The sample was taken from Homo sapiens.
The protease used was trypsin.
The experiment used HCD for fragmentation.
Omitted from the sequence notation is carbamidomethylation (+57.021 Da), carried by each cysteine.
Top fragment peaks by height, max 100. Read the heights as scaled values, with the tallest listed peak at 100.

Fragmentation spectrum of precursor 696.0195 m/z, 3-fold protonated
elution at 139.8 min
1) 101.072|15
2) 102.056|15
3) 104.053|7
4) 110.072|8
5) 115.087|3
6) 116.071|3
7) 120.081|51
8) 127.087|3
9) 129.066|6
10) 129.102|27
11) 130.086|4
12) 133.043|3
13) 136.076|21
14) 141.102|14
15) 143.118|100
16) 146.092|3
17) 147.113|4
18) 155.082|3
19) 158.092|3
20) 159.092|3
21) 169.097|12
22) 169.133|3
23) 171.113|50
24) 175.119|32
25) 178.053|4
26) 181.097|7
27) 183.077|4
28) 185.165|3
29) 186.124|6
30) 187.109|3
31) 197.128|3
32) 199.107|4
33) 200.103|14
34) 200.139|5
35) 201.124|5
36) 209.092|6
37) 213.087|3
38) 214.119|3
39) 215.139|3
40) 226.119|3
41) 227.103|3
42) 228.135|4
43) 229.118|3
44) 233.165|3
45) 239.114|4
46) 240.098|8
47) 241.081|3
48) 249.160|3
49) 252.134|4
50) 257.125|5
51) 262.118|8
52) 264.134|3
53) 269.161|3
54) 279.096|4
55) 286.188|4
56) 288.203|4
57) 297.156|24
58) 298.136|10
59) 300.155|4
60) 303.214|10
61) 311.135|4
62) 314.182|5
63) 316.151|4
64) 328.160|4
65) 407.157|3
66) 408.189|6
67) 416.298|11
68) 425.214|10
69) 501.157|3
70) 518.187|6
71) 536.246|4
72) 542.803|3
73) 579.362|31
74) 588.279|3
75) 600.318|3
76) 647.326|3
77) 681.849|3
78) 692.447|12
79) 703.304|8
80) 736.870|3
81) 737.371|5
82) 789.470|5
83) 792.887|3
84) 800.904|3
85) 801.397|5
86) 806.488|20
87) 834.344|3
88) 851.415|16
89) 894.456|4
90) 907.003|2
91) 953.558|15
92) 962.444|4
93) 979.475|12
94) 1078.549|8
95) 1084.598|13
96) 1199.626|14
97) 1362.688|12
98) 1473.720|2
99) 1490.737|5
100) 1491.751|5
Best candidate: AVEPAQQYDMFNIYIKR, firm
Elemental formula: C95H144N24O27S
Explained intensity: 72%
Cleavages seen: 13 of 16
Protein: Pre-mRNA-splicing factor SYF1 (XAB2, Q9HCS7)
Location: 622-638
Organism: Homo sapiens
Observed mass: 2085.037 Da
Stretches of unproven order: A1-V2, P4-Q6
Identified fragments:
101.072 imm(Q)
102.056 imm(E)
104.053 imm(M)
120.081 imm(F)
136.076 imm(Y)
141.102 internal PA-CO
143.118 a2
158.092 y1-NH3
169.097 internal PA
171.113 b2
175.119 y1
199.107 internal EP-CO
200.103 internal AQ
200.139 y3-NH3^2+
201.124 internal VE-CO
209.092 internal EP-H2O
227.103 internal EP
228.135 internal NI
229.118 internal VE
257.125 internal QQ
262.118 internal FN
279.096 internal YD
286.188 y2-NH3
297.156 internal PAQ
300.155 b3
303.214 y2
328.160 internal AQQ
407.157 internal QYD
416.298 y3
425.214 internal PAQQ
542.803 y8^2+
579.362 y4
588.279 internal PAQQY
600.318 y9^2+
681.849 y10^2+
692.447 y5
703.304 internal PAQQYD
736.870 y11-H2O^2+
737.371 y11-NH3^2+
789.470 y6-NH3
800.904 y12-H2O^2+
801.397 y12-NH3^2+
806.488 y6
953.558 y7
1084.598 y8
1199.626 y9
1362.688 y10
1473.720 y11-NH3
1490.737 y11
1491.751 y11 13C